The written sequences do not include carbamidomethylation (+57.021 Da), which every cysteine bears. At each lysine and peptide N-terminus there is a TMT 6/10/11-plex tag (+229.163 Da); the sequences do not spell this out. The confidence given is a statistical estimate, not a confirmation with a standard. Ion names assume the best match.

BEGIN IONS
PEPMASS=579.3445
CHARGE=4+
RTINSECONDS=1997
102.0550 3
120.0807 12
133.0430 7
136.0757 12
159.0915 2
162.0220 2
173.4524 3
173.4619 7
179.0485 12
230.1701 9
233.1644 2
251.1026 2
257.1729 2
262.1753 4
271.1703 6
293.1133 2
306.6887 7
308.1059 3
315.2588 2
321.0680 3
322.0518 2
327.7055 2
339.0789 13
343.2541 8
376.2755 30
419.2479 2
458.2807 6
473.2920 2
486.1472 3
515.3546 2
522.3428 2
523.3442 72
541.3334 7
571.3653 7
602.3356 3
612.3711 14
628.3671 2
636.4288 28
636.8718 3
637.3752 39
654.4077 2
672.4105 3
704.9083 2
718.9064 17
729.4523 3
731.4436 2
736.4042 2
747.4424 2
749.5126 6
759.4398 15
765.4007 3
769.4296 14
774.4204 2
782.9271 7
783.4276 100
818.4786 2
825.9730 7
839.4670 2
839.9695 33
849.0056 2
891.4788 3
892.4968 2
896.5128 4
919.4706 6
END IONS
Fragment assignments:
376.2755  y1
523.3442  y2
262.1753  y2^2
636.4288  y3
749.5126  y4
343.2541  b1
458.2807  b2
571.3653  b3
672.4105  b4
637.3752  b7^2
718.9064  b8^2
783.4276  b9^2
839.9695  b10^2
896.5128  b11^2
654.4077  b4-18
628.3671  b7-18^2
774.4204  b9-18^2
315.2588  a1
293.1133  int(YE)
473.2920  int(KD)
602.3356  int(EKD)
765.4007  int(EKDY)
102.0550  imm. E
120.0807  imm. F
136.0757  imm. Y
230.1701  whole tag
Rank 1: LDLTEKDYEILFK
How sure: firm, 99%
Also possible: n/a
Elemental formula: C100[13C]12H179N18[15N]3O30
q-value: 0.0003
Source protein: Gamma-glutamyl hydrolase (GGH, Q92820)
Location: 76-88
Protein's organism: Homo sapiens
Precursor neutral mass: 2313.349 Da
Order taken from the database: E5-D7

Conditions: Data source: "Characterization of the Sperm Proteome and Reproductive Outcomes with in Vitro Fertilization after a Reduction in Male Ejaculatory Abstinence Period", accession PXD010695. The analysed material came from Homo sapiens. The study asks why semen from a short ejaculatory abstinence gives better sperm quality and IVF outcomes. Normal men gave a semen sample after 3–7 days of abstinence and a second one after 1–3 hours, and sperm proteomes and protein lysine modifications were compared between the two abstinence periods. Protein digestion was performed with trypsin. Acquisition details: instrument Orbitrap Fusion, fragmentation HCD.